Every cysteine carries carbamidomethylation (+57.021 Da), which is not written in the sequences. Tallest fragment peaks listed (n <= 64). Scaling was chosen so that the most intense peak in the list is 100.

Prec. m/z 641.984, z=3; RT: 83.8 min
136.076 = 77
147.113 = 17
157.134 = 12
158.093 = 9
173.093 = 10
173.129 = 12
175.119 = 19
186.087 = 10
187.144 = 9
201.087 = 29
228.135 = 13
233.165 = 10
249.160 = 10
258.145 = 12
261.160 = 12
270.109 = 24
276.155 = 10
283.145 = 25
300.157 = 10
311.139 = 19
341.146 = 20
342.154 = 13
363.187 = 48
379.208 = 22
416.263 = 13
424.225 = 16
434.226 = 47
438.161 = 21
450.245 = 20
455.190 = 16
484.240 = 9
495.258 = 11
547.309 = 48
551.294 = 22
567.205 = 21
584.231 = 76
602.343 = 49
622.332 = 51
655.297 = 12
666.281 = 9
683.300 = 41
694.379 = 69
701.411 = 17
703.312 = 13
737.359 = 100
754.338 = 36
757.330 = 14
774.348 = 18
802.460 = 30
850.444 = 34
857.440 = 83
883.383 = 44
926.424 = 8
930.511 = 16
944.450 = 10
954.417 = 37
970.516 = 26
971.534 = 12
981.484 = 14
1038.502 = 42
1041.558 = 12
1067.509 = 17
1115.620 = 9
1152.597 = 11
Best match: PGDANEVAEAIYFLASEK
Match confidence: very high
Modifications: none | Molecular formula: C86H130N20O30 | Calculated mass: 1922.9262 Da | Bond coverage: 15 of 17 | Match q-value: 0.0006 | Observed mass: 1922.930 Da
Peak annotations:
136.08 → imm Y
147.11 → y1
158.09 → AN-CO internal
173.09 → y3-H2O++
186.09 → AN internal
201.09 → AE internal
233.17 → FL-CO internal
258.15 → y2-H2O
261.16 → FL internal
270.11 → b3
276.16 → y2
283.15 → YF-CO internal
300.16 → EVA internal
311.14 → YF internal
341.15 → b4
363.19 → y3
424.23 → IYF internal
434.23 → y4
438.16 → b5-NH3
455.19 → b5
495.26 → AIYF internal
547.31 → y5
567.21 → b6-NH3
584.23 → b6
666.28 → b7-NH3
683.30 → b7
694.38 → y6
754.34 → b8
857.44 → y7
883.38 → b9
926.42 → a10
954.42 → b10
970.52 → y8
1041.56 → y9
1067.51 → b11
1152.60 → y10-H2O

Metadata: Proteolytic enzyme: trypsin. Fragmentation | HCD.